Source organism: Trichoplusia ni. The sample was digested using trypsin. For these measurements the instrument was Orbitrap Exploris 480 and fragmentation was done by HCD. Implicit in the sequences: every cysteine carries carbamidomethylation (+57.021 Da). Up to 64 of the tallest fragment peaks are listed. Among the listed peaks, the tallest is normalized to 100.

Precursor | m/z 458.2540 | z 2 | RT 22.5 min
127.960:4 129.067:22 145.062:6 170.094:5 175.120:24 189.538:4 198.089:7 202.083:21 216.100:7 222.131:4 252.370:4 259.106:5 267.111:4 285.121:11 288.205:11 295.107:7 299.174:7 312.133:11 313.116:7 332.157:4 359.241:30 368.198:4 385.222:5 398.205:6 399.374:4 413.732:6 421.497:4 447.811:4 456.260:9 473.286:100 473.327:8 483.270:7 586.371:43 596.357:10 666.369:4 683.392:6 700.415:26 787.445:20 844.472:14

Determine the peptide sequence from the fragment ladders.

In neutral form, the 2+ precursor at m/z 458.2540 has a mass of 914.493 Da.

y series, C-terminal residue first, counted from water plus a proton (19.018):
y1 175.120: +156.102 = R
y2 288.205: +113.085 = L/I
y3 359.241: +71.036 = A
y4 473.286: +114.045 = N
y5 586.371: +113.085 = L/I
y6 700.415: +114.044 = N
y7 787.445: +87.030 = S
y8 844.472: +57.027 = G
Last y -> MH+ (whole peptide): 71.03 = A

Start at 1.007 (a proton) and follow the b series from the N-terminus:
b? 129.067: +128.060 = a gap, perhaps Q, or A + G
b? 216.100: +87.033 = S

The peptide assignment is AGSNINAIR, for which the calculated mass is 914.493 Da. The ladders do not distinguish L from I.

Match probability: 0.99
Assigned peaks:
ion	m/z
b2	129.067
int. GS	145.062
y1	175.120
b3-H2O	198.089
int. SN	202.083
b3	216.100
int. GSN	259.106
y2	288.205
int. INA	299.174
b4-H2O	312.133
b4-NH3	313.116
y3	359.241
y7-H2O++	385.222
y8-H2O++	413.732
y4-NH3	456.260
y4	473.286
y5	586.371
y6-NH3	683.392
y6	700.415
y7	787.445
y8	844.472